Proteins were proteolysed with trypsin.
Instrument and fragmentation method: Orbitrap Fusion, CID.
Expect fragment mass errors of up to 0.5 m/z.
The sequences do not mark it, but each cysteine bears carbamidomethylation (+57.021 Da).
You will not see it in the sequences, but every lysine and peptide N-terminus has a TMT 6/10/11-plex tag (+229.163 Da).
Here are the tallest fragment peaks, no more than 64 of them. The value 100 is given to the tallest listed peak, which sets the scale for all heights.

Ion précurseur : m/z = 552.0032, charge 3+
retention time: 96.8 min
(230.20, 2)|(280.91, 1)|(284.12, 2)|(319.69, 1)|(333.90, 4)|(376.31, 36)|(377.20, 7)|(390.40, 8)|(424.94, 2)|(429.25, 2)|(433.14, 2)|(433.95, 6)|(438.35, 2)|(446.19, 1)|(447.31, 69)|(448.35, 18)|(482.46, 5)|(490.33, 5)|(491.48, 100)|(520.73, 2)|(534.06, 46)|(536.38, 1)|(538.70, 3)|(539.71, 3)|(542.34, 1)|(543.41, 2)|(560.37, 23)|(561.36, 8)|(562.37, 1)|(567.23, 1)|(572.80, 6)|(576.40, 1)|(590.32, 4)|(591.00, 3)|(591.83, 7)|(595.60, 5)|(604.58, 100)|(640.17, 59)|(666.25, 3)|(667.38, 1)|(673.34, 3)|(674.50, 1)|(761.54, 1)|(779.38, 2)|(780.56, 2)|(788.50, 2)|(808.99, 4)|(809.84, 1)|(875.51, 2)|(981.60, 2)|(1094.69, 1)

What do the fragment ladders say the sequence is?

The precursor's neutral mass is 1652.988 Da, given m/z 552.0032 and charge 3+.

y series, read from the C-terminus, beginning at water plus a proton (19.018):
y1 376.31: +357.29 = K(+229.16)
y2 447.31: +71.00 = A
y3 560.37: +113.06 = L/I
y4 673.34: +112.97 = L/I
y5 788.50: +115.16 = D
y6 875.51: +87.01 = S
Between the last y ion and the whole peptide (MH+): 778.49 = a gap that this step does not resolve

b series from the N-terminal end, starting value H+ (1.007):
b ion 666.25: +665.24 = a gap that this step does not resolve
b ion 779.38: +113.13 = L/I

That gives [665.24 Da]LSDLLAK; these steps do not settle the rest. Each L may be isoleucine.

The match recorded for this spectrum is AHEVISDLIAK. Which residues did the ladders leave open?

- (+229.16)-AHEV: calculated 665.370, observed 665.24
The whole peptide comes to 1652.987 Da, against 1652.988 measured.

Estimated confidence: 99%
Labelled peaks:
m/z 376.31: y1
m/z 447.31: y2
m/z 560.37: y3
m/z 673.34: y4
m/z 788.50: y5
m/z 875.51: y6
m/z 666.25: b4
m/z 333.90: b4++
m/z 779.38: b5
m/z 390.40: b5++
m/z 433.95: b6++
m/z 491.48: b7++
m/z 604.58: b9++
m/z 640.17: b10++
m/z 424.94: b6-H2O++
m/z 482.46: b7-H2O++
m/z 377.20: y1 M+1
m/z 448.35: y2 M+1
m/z 561.36: y3 M+1
m/z 667.38: b4 M+1
m/z 674.50: y4 M+1